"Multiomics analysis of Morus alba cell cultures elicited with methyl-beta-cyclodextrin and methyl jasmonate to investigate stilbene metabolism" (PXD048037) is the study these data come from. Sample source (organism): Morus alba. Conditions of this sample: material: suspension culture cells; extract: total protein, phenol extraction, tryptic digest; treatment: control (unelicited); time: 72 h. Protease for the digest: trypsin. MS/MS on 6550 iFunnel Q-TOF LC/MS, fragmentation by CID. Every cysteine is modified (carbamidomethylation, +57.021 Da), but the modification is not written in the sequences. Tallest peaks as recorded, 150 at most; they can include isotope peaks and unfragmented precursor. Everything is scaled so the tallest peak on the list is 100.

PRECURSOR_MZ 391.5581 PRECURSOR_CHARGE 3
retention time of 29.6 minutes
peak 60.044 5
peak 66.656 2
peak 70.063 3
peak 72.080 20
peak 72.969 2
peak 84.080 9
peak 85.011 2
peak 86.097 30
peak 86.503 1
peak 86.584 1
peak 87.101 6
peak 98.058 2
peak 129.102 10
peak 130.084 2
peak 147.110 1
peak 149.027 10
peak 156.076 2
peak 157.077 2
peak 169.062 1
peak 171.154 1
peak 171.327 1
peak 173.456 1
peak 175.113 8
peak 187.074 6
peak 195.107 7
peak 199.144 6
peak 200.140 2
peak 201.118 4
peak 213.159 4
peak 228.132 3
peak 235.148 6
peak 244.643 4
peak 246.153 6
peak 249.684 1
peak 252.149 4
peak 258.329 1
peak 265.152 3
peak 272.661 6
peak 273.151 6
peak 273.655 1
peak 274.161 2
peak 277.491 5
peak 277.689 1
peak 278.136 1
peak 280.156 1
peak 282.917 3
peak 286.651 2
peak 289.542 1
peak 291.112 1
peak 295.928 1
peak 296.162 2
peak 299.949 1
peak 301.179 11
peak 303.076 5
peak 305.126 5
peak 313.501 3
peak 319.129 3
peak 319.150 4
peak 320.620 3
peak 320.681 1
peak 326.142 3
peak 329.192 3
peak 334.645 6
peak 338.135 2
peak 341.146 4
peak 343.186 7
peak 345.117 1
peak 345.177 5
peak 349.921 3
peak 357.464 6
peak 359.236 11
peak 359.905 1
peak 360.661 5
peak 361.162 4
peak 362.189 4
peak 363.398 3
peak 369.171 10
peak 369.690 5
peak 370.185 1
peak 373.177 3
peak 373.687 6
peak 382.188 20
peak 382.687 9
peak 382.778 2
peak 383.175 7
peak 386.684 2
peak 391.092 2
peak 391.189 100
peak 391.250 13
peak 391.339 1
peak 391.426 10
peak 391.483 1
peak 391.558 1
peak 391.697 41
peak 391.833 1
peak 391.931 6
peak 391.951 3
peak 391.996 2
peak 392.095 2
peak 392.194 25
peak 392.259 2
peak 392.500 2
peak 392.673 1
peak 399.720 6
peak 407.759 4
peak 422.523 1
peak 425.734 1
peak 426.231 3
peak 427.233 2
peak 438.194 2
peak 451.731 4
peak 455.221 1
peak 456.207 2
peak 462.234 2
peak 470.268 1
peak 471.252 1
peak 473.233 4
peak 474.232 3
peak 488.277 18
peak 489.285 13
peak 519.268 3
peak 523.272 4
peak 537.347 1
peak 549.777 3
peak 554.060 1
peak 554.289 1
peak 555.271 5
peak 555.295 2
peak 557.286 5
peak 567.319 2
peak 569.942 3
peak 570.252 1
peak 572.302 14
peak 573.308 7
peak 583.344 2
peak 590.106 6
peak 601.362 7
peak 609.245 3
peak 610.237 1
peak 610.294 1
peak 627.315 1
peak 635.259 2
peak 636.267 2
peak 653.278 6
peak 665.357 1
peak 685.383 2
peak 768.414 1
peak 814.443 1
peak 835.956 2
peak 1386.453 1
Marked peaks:
* 246.153 = y2
* 359.236 = y3
* 488.277 = y4
* 244.643 = y4^2+
* 601.362 = y5
* 301.179 = y5^2+
* 345.177 = b3
* 473.233 = b4
* 572.302 = b5
* 286.651 = b5^2+
* 685.383 = b6
* 470.268 = y4-18
* 471.252 = y4-17
* 583.344 = y5-18
* 455.221 = b4-18
* 456.207 = b4-17
* 554.289 = b5-18
* 555.271 = b5-17
* 278.136 = b5-17^2+
* 60.044 = a1
* 391.558 = precursor^3+
* 72.080 = imm V
* 84.080 = imm K-17
* 86.097 = imm L/I
* 87.101 = imm L/I isotope
* 573.308 = b5 isotope
Assignment: SKEQVIEIAR
Match probability: 99%
PTMs: none; Formula: C50H89N15O17; Theoretical neutral mass: 1171.6561 Da; Precursor error: -3.1 ppm; Bond coverage: 6 of 9; Neutral mass: 1171.652 Da; Order not fixed by the main ion series: S1-E3, A9-R10